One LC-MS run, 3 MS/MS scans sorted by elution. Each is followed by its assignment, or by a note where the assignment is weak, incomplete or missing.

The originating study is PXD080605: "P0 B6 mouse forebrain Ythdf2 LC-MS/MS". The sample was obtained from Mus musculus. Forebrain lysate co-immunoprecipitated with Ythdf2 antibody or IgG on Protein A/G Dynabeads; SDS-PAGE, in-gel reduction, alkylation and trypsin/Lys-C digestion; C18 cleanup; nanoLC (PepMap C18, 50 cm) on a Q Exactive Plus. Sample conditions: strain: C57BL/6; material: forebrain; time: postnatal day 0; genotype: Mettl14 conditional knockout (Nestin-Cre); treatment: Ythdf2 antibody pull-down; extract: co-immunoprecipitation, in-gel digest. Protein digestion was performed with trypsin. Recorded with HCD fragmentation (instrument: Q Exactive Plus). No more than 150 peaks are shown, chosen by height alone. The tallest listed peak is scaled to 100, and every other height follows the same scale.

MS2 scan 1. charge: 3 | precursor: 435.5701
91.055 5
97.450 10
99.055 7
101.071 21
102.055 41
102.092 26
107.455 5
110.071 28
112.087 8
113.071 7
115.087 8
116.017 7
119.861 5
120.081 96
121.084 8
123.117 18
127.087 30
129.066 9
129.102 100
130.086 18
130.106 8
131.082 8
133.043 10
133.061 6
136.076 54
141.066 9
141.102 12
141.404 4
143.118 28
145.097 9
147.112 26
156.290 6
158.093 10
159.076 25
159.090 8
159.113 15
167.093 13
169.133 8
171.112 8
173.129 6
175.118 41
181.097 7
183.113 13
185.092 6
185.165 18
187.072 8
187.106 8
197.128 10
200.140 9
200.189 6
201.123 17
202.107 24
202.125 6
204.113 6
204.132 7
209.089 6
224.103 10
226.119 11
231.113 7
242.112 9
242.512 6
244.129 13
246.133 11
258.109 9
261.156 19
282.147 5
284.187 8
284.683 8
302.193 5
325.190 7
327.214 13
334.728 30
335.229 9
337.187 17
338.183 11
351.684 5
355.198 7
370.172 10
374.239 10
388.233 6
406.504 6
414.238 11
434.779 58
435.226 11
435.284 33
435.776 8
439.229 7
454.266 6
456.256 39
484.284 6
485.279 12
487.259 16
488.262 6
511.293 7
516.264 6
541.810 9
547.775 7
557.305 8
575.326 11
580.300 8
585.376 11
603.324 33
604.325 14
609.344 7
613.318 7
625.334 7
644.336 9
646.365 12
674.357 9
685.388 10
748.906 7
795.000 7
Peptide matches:
- (cam)-RIEFAEQINK - 70%
- other - 30%
Labelled peaks: 101.071 -> immonium Q; 102.055 -> immonium E; 112.087 -> immonium R-17; 120.081 -> immonium F; 121.084 -> immonium F isotope; 129.102 -> y1-18; 130.086 -> y1-17; 130.106 -> y1-18 isotope; 131.082 -> y2^2+; 147.112 -> y1; 244.129 -> y2-17; 261.156 -> y2; 327.214 -> b2; 374.239 -> y3; 439.229 -> b3-17; 456.256 -> b3; 484.284 -> y4-18; 575.326 -> a4; 603.324 -> b4; 604.325 -> b4 isotope; 646.365 -> a5; 674.357 -> b5

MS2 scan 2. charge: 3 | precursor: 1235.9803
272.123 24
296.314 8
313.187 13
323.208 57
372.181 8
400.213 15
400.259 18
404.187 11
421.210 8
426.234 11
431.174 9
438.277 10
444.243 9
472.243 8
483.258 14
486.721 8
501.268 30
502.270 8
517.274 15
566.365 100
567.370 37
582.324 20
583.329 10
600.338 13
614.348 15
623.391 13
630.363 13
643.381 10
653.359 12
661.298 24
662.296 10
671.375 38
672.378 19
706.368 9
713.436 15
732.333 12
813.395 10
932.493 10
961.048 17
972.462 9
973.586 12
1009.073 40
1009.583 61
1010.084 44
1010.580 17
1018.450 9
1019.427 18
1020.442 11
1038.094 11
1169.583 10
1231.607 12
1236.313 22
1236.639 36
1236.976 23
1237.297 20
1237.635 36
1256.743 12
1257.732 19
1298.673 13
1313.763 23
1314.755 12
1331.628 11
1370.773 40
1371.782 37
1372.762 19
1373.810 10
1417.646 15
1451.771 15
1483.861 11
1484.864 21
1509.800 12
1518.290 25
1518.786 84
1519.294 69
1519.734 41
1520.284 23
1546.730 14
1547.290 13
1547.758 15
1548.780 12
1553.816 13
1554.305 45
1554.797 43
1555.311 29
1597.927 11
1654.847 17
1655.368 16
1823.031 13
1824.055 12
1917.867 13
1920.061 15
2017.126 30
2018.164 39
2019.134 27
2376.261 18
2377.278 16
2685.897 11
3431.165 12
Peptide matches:
- (cam)-VDKTVAPSTC(cam)SKPTC(cam)PPPELLGGPSVFIFPPKPK - 35%
- other - 65%
Labelled peaks: 272.123 -> b2; 313.187 -> SKP internal; 323.208 -> PPK internal; 400.213 -> b3; 421.210 -> PPPE internal; 444.243 -> DKTV internal; 483.258 -> b4-18; 501.268 -> b4; 502.270 -> b4 isotope; 566.365 -> y5; 567.370 -> y5 isotope; 582.324 -> b5-18; 583.329 -> b5-18 isotope; 600.338 -> b5; 643.381 -> a6; 653.359 -> b6-18; 661.298 -> PSTC(cam)SK internal; 662.296 -> PSTC(cam)SK internal isotope; 671.375 -> b6; 672.378 -> b6 isotope; 713.436 -> y6; 973.586 -> y8; 1009.073 -> y19^2+; 1009.583 -> y19^2+ isotope; 1010.084 -> y19^2+ 2nd isotope; 1010.580 -> y19^2+ 3rd isotope; 1256.743 -> y11; 1313.763 -> y12; 1370.773 -> y13; 1371.782 -> y13 isotope; 1483.861 -> y14; 1509.800 -> y28-17^2+; 1518.290 -> y28^2+; 1518.786 -> y28^2+ isotope; 1519.294 -> y28^2+ 2nd isotope; 1553.816 -> y29^2+; 1554.305 -> y29^2+ isotope; 1554.797 -> y29^2+ 2nd isotope; 1555.311 -> y29^2+ 3rd isotope; 1823.031 -> y17; 1920.061 -> y18; 2017.126 -> y19

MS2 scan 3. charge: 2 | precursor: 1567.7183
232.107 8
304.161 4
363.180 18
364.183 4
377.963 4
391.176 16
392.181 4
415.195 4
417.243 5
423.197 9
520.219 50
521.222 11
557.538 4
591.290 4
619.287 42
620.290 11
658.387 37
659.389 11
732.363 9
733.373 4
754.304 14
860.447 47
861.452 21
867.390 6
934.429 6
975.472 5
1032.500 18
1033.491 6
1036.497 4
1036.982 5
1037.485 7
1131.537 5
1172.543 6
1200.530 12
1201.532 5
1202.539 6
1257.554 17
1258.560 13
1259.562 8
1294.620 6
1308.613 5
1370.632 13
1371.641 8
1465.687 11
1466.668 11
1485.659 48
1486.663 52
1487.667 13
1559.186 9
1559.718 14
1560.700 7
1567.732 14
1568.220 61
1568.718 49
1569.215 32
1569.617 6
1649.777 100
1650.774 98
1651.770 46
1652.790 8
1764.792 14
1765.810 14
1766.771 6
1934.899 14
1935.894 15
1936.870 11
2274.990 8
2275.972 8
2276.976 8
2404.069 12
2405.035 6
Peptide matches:
- (cam)-FWEVISDEHGIDPSGNYVGDSDLQLER - 70%
- other - 30%
Labelled peaks: 304.161 -> y2; 363.180 -> a2; 364.183 -> a2 isotope; 391.176 -> b2; 392.181 -> b2 isotope; 415.195 -> WEV internal; 417.243 -> y3; 423.197 -> HGID internal; 520.219 -> b3; 521.222 -> b3 isotope; 591.290 -> a4; 619.287 -> b4; 620.290 -> b4 isotope; 658.387 -> y5; 659.389 -> y5 isotope; 732.363 -> b5; 860.447 -> y7; 861.452 -> y7 isotope; 934.429 -> b7; 975.472 -> y8; 1032.500 -> y9; 1036.497 -> y19^2+; 1172.543 -> a9; 1200.530 -> b9; 1201.532 -> b9 isotope; 1202.539 -> b9 2nd isotope; 1257.554 -> b10; 1258.560 -> b10 isotope; 1259.562 -> b10 2nd isotope; 1294.620 -> y11; 1370.632 -> b11; 1371.641 -> b11 isotope; 1465.687 -> y13; 1485.659 -> b12; 1486.663 -> b12 isotope; 1487.667 -> b12 2nd isotope; 1649.777 -> y15; 1650.774 -> y15 isotope; 1651.770 -> y15 2nd isotope; 1764.792 -> y16; 1765.810 -> y16 isotope; 1934.899 -> y18; 1935.894 -> y18 isotope; 2274.990 -> b20